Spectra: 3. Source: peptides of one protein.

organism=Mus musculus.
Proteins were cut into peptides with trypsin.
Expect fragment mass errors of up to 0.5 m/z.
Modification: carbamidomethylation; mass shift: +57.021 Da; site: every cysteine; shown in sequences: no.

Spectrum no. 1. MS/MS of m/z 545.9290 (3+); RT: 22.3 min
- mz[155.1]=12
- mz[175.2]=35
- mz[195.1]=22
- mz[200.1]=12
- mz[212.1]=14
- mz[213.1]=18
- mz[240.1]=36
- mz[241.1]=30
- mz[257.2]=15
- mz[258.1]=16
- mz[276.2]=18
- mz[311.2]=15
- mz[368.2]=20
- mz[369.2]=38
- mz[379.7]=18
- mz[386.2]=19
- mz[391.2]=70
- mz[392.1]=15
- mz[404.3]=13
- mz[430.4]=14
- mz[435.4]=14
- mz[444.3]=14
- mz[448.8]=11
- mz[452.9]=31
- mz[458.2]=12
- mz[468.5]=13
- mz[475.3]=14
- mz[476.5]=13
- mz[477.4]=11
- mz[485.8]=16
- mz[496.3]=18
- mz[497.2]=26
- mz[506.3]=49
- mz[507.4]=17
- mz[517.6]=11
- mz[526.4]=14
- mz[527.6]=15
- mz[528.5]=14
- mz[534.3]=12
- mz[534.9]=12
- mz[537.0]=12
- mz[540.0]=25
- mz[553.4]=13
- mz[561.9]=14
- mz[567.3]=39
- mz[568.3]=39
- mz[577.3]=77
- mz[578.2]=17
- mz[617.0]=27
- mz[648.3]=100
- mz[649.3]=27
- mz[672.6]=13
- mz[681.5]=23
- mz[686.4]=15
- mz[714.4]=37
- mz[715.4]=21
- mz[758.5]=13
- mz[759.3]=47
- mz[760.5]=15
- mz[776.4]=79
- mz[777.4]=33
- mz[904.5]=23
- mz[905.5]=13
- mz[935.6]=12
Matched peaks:
y1: 175.2
b2: 258.1
b3-H2O: 368.2
b3: 386.2
y3: 391.2
y3 isotope: 392.1
y8 2+: 452.9
b4-H2O: 496.3
b4-NH3: 497.2
y4: 506.3
y4 isotope: 507.4
y9 2+: 526.4
y10 2+: 561.9
b5-H2O: 567.3
y5: 577.3
y5 isotope: 578.2
y6: 648.3
y6 isotope: 649.3
b6-H2O: 714.4
y7: 776.4
y7 isotope: 777.4
y8: 904.5
y8 isotope: 905.5
Rank 1: QEQQAFKQAADSER
Assignment confidence: 0.99

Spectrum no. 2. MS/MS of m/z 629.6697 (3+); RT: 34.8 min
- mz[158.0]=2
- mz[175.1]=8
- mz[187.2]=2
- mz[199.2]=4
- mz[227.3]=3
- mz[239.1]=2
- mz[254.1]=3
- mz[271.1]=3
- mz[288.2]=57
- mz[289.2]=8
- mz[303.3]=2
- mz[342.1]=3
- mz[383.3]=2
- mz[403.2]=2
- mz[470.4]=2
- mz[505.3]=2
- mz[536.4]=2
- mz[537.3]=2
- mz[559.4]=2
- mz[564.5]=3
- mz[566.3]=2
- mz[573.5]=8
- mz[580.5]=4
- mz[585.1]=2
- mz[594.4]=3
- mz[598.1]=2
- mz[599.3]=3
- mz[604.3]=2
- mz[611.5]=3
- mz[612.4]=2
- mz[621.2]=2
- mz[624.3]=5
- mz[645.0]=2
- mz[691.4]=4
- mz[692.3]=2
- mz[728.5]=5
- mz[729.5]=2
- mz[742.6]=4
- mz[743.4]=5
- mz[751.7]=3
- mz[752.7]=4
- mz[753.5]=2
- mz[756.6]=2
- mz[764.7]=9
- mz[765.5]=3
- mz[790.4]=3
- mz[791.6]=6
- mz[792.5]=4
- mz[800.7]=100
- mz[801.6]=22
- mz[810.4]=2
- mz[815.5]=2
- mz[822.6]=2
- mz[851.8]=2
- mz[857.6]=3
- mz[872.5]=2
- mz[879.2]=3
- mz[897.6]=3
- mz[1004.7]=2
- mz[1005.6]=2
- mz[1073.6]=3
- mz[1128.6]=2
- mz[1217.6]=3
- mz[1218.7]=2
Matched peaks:
y1: 175.1
a2: 199.2
b2: 227.3
y2: 288.2
b3: 383.3
y3: 403.2
b10 2+: 573.5
y10 2+: 580.5
b5: 599.3
b6: 728.5
b6 isotope: 729.5
y6: 742.6
b14 2+: 800.7
Rank 1: LLRSEESSSRLPEDIR
Assignment confidence: 0.99

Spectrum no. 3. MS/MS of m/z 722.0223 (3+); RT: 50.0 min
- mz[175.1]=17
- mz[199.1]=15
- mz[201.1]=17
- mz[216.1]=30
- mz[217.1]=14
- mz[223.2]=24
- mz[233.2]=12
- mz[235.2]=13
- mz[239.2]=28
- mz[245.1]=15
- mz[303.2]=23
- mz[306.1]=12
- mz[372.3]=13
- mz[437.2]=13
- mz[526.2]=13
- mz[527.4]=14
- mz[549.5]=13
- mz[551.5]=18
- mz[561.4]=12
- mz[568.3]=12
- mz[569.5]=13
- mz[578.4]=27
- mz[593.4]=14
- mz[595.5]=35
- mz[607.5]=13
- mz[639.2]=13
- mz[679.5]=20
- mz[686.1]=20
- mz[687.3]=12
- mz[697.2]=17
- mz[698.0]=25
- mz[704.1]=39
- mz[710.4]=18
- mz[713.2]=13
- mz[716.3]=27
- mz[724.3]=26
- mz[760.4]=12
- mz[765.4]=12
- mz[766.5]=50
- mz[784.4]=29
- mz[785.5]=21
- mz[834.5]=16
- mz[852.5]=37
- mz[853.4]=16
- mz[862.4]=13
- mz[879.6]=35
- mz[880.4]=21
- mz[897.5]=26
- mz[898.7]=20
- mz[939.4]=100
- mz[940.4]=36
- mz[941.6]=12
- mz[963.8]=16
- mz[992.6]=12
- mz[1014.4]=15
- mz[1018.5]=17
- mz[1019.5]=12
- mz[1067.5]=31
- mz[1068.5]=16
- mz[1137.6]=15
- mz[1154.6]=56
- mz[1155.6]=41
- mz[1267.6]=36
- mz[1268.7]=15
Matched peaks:
y1: 175.1
b2: 239.2
y2: 303.2
b4-H2O: 437.2
b10 2+: 549.5
b5: 568.3
y4: 595.5
parent-H2O 3+: 716.3
y5: 724.3
b7-H2O: 766.5
b7: 784.4
y6: 852.5
y6 isotope: 853.4
b8-H2O: 879.6
b8-H2O isotope: 880.4
b8: 897.5
y7: 939.4
y7 isotope: 940.4
y16 2+: 963.8
b9-H2O: 992.6
y17 2+: 1014.4
y8: 1067.5
y8 isotope: 1068.5
y9-NH3: 1137.6
y9: 1154.6
y9 isotope: 1155.6
y10: 1267.6
y10 isotope: 1268.7
Rank 1: HTESLESLLSKSQEYEQR
Assignment confidence: 0.99

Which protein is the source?
Cytoskeleton-associated protein 4 (Ckap4, Q8BMK4).

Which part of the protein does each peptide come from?
QEQQAFKQAADSER (313-326), LLRSEESSSRLPEDIR (336-351), HTESLESLLSKSQEYEQR (410-427).

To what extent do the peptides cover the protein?
Residues covered: 48; residues in the protein: 575; coverage: 8%.